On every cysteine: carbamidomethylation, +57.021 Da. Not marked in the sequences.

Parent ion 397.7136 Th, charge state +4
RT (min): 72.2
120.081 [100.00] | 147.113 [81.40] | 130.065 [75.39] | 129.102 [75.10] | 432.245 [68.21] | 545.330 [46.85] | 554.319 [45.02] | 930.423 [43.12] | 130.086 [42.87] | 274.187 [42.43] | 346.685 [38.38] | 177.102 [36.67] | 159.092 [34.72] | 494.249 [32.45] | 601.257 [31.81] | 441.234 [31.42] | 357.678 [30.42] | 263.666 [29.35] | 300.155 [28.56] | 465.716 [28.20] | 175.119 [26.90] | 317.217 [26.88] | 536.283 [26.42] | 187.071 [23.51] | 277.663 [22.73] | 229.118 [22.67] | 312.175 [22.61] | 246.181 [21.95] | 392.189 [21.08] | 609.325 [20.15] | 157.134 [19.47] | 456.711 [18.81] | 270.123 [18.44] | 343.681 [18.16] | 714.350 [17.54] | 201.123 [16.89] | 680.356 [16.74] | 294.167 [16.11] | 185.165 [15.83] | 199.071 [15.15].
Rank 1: RHFICSEILDAVK - almost certain
Theoretical neutral mass: 1586.8239 Da; Cleavages seen: 10 of 12; Protein match: Nuclear autoantigenic sperm protein (NEMVEDRAFT_v1g245662, A7SJG6); Residues: 35-47; Species: Nematostella vectensis
Peak identities:
- 147.11: y1
- 246.18: y2
- 317.22: y3
- 432.25: y4
- 545.33: y5
- 294.17: b2
- 441.23: b3
- 554.32: b4
- 277.66: b4^2
- 714.35: b5
- 357.68: b5^2
- 930.42: b7
- 465.72: b7^2
- 129.10: y1-18
- 130.09: y1-17
- 392.19: b6-18^2
- 456.71: b7-18^2
- 187.07: internal-DA
- 201.12: internal-LD-28
- 229.12: internal-LD
- 300.16: internal-LDA
- 120.08: imm F

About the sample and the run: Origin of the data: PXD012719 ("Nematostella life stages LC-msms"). This sample is of Nematostella vectensis origin. Eggs dejellied with cysteine; lysis in 8 M urea/ammonium bicarbonate, DTT/iodoacetamide, trypsin digestion, C18 StageTip desalting; nanoUHPLC 180-min gradient on 50 cm PepMap C18, Q Exactive Plus, data-dependent top-15 HCD. Proteins were cut into peptides with trypsin. How were the ions fragmented? By HCD.